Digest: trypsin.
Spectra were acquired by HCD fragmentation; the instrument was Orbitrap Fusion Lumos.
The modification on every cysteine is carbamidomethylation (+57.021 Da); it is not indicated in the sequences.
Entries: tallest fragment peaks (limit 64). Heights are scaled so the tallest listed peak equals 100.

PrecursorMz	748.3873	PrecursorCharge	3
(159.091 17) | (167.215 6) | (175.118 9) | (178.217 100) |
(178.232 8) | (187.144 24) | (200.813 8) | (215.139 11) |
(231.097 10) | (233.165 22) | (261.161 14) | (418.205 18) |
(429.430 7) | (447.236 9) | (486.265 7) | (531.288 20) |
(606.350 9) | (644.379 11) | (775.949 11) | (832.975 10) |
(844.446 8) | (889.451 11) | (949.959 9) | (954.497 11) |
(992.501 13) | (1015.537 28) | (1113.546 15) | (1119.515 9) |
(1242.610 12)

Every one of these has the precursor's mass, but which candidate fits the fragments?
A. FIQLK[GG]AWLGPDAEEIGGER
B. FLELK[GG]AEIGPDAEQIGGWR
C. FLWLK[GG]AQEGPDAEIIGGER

(C)

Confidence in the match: very strong, 99%
Peak labels: 233.17 is a2 | 531.29 is y5 | 418.21 is y4 | 159.09 is imm(W) | 1113.55 is y11 | 261.16 is b2 | 1242.61 is y12 | 644.38 is y6 | 175.12 is y1 | 447.24 is b3 | 844.45 is y8